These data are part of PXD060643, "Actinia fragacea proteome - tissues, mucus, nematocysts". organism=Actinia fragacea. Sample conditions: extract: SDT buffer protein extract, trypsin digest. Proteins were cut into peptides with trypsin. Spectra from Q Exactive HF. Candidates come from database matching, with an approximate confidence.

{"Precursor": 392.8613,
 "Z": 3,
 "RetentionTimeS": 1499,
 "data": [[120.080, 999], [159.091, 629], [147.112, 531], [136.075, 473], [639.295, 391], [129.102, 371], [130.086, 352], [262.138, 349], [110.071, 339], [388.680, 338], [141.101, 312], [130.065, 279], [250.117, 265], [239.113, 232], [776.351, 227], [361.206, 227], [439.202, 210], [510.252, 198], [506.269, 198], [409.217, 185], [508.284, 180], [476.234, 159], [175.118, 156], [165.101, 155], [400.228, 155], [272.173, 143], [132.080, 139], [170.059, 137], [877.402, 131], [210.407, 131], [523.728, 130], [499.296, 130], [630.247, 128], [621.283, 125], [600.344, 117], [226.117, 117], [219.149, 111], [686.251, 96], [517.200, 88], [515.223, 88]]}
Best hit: IWTHYDVDK
Assignment confidence: 99%
Other possibilities: none
Elemental formula: C55H77N13O16; Theoretical neutral mass: 1175.5611 Da; Cleavages seen: 7 of 8; Source protein: Calbindin-32-like isoform X1 (LOC116306424, A0A6P8J2P9); Protein positions: 110-118; Residues whose order the peaks leave open: I1-W2
Peak assignments: 159.091 imm(W); 147.112 y1+; 136.075 imm(Y); 639.295 y5+; 129.102 y1-H2O+; 130.086 y1-NH3+; 262.138 y2+; 110.071 imm(H); 388.680 y6++; 239.113 TH internal; 776.351 y6+; 361.206 y3+; 439.202 y7++; 476.234 y4+; 272.173 a2+; 877.402 y7+; 523.728 y8-NH3++; 621.283 y5-H2O+; 517.200 THYD internal; 515.223 HYDV internal